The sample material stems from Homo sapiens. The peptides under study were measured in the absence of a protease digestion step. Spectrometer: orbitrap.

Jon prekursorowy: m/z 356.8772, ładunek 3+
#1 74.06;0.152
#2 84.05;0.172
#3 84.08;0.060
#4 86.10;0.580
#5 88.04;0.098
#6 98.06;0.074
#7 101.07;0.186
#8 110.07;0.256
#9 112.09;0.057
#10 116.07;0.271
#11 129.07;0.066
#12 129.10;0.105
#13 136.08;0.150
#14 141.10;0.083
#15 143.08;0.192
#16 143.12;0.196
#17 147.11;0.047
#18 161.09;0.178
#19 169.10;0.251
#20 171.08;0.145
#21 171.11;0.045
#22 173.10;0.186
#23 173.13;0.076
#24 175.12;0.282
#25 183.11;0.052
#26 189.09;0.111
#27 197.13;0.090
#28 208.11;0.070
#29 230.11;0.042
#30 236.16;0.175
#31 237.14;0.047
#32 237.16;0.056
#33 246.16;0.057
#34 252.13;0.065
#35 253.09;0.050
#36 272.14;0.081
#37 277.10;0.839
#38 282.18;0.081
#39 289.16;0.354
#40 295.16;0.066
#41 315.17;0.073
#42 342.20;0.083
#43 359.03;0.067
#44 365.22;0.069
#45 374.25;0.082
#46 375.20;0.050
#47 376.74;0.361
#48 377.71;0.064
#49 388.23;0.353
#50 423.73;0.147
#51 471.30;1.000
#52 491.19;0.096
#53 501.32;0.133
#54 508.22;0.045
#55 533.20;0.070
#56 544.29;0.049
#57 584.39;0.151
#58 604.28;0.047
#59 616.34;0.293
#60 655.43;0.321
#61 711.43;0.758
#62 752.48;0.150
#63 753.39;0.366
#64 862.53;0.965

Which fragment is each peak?
175.12 y1 | 246.16 y2 | 374.25 y3 | 471.30 y4 | 236.16 y4^2 | 584.39 y5 | 655.43 y6 | 752.48 y7 | 376.74 y7^2 | 189.09 b2 | 171.08 b2-18 | 161.09 a2 | 282.18 PAL internal | 74.06 imm(T) | 84.05 imm(Q-17) | 84.08 imm(K-17) | 86.10 imm(L/I) | 101.07 imm(Q) | 112.09 imm(R-17)

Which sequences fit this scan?
- STQPALPKAR (99%)

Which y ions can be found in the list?
y1, y2, y3, y4, y5, y6 and y7.

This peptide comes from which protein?
NADH dehydrogenase [ubiquinone] iron-sulfur protein 7, mitochondrial (NDUFS7, O75251), residues 41 to 50.